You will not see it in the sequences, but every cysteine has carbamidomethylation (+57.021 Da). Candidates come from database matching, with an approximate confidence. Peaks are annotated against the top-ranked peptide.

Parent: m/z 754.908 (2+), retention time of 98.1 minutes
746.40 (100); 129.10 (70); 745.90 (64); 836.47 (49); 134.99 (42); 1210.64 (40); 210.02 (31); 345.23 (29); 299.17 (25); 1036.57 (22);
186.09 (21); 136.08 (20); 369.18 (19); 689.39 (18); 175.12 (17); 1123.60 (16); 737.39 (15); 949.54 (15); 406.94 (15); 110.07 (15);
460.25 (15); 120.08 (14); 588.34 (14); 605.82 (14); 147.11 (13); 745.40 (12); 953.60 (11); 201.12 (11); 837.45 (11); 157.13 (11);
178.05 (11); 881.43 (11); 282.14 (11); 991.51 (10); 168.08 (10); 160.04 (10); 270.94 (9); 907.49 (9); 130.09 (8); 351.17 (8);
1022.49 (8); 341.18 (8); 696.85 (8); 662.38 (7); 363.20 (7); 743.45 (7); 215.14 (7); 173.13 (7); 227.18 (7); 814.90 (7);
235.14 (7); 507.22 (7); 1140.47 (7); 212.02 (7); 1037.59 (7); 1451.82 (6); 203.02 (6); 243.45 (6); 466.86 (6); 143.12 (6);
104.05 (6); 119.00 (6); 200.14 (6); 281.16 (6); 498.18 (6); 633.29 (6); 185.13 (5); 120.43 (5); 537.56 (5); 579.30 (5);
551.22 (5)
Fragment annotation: 175.12 y1; 345.23 y3; 460.25 y4; 588.34 y5; 689.39 y6; 836.47 y7; 949.54 y8; 1036.57 y9; 1123.60 y10; 1210.64 y11; 605.82 y11^2; 662.38 y12^2; 186.09 b2; 299.17 b3; 168.08 b2-H2O; 281.16 b3-H2O; 282.14 b3-NH3; 369.18 b4-NH3; 745.90 p-H2O^2; 746.40 p-NH3^2; 173.13 internal LS-CO; 201.12 internal LS; 120.08 imm F
Match: QGLSSSIFTKDLGR
Conf.: 0.99
Other candidates: none
Elemental formula: C65H109N19O22 | Share of listed intensity explained: 51% | Backbone bonds with an ion: 11 of 13 | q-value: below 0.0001 | Stretches of unproven order: Q1-G2, L12-G13

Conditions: Species in the dataset: Homo sapiens and Mus musculus. Proteolysis: trypsin. Data acquired on Q Exactive.